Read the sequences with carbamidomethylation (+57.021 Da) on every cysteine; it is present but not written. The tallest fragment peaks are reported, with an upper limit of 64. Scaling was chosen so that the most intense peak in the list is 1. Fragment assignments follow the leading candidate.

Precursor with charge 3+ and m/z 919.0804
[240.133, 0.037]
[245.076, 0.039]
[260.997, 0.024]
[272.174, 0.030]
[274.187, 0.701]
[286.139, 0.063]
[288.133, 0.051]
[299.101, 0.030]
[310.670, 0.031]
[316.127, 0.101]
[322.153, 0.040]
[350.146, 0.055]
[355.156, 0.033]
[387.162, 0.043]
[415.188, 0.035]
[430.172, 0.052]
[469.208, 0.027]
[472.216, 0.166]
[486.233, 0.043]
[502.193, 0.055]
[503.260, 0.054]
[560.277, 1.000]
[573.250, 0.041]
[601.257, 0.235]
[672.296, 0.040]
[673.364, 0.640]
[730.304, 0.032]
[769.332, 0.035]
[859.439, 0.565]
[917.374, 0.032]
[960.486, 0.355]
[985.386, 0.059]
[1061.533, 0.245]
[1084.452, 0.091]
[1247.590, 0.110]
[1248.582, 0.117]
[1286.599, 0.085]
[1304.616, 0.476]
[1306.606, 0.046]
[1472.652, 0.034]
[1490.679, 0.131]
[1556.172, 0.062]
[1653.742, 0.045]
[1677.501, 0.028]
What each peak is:
  274.187 y2
  503.260 y4
  560.277 y5
  673.364 y6
  859.439 y7
  960.486 y8
  1061.533 y9
  1247.590 y11
  1304.616 y12
  1490.679 y13
  1653.742 y14
  286.139 b3
  472.216 b4
  601.257 b5
  672.296 b6
  486.233 y4-NH3
  1286.599 y12-H2O
  985.386 b9-H2O
  1084.452 b10-H2O
  245.076 int DE
  288.133 int TW
  316.127 int WE
  322.153 int YW-CO
  350.146 int YW
  387.162 int WEA
  430.172 int WGGE
  502.193 int WEAD
First choice: ADVWEADESVYWGGETTWLGNDVR (confident)
Mods: none; Monoisotopic mass: 2754.2198 Da; Precursor error: -0.2 ppm; Intensity explained: 89%; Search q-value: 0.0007; Source protein: Catalase-peroxidase (katG, A0A2J8CR15); Location: 176-199; Taxon: Verticillium dahliae

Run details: Sample species: Verticillium dahliae JR2. Experimental condition: strain: JR2; material: mycelium; medium: simulated xylem medium; time: 2 days; extract: GFP pull-down eluate. The digestion used trypsin. The peptides were measured on Q Exactive HF. Processing: isotope clusters collapsed and converted to charge 1; other peaks left as measured.